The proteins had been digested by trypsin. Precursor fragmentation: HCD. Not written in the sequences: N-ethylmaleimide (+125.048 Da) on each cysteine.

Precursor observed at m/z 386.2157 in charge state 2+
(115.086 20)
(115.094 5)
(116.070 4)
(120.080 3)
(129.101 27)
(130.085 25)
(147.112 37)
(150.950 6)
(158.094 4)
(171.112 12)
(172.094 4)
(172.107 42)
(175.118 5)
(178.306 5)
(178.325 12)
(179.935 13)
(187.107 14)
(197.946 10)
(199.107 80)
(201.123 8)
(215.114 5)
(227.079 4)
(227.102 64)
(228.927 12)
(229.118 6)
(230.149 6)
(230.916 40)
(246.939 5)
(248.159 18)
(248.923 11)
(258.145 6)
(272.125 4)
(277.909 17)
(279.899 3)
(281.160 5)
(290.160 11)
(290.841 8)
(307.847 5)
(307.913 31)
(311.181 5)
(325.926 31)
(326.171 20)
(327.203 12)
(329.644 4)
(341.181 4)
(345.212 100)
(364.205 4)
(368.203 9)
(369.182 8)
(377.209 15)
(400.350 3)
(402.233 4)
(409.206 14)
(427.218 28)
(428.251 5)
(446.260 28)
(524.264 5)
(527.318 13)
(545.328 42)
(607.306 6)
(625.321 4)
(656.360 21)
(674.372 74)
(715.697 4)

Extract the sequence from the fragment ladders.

The precursor, m/z 386.2157 with charge state 2+, has neutral mass 770.417 Da.

y ladder as read from the C-terminus, with water plus a proton (19.018) as the base:
y1 147.112: +128.094 = K
y2 248.159: +101.047 = T
y3 345.212: +97.053 = P
y4 446.260: +101.048 = T
y5 545.328: +99.068 = V
y6 674.372: +129.044 = E
Step from the final y ion to the whole peptide (MH+): 97.05 = P

b series, read from the N-terminus, starting from a proton (1.007):
b2 227.102: +226.095 = a gap that could be E + P
b3 326.171: +99.069 = V
b4 427.218: +101.047 = T
b5 524.264: +97.046 = P
b6 625.321: +101.057 = T
Whole peptide (MH+, less water) minus the last b ion: 128.09 = K

The matching sequence is PEVTPTK, which has a calculated mass of 770.417 Da.

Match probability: 0.99
Ion assignments: y1-H2O+ at 129.101 | y1-NH3+ at 130.085 | y1+ at 147.112 | a2+ at 199.107 | internal VT at 201.123 | b2+ at 227.102 | internal EV at 229.118 | y2-H2O+ at 230.149 | y2+ at 248.159 | b3+ at 326.171 | y3-H2O+ at 327.203 | y3+ at 345.212 | p-H2O++ at 377.209 | b4-H2O+ at 409.206 | b4+ at 427.218 | y4-H2O+ at 428.251 | y4+ at 446.260 | b5+ at 524.264 | y5-H2O+ at 527.318 | y5+ at 545.328 | b6-H2O+ at 607.306 | b6+ at 625.321 | y6-H2O+ at 656.360 | y6+ at 674.372